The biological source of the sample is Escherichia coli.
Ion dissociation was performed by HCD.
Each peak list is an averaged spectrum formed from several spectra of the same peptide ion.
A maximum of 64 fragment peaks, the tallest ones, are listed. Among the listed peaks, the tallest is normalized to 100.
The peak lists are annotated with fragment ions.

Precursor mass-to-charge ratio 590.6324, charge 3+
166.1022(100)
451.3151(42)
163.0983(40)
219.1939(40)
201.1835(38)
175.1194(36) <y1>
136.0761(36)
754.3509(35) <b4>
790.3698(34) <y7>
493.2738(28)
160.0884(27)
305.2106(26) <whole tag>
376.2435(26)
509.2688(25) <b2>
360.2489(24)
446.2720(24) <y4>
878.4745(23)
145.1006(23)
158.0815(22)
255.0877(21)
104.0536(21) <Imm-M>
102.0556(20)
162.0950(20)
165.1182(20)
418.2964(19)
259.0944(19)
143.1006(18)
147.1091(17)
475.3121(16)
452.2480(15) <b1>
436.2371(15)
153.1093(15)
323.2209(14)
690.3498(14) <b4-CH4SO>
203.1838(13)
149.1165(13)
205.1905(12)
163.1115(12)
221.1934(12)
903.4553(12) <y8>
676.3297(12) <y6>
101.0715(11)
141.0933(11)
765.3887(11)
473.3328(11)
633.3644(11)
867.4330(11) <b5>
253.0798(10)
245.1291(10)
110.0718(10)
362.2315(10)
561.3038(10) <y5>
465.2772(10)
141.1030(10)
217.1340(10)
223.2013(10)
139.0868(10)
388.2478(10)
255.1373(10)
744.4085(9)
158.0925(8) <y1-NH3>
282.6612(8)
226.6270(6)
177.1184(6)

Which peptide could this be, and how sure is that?
[iTRAQ8plex]-M[Oxidation]GMNIINDDITGR
Assignment confidence: 0.95
Runners-up: [iTRAQ8plex]-MGM[Oxidation]NIINDDITGR 0.05
These differ only in where the modification sits.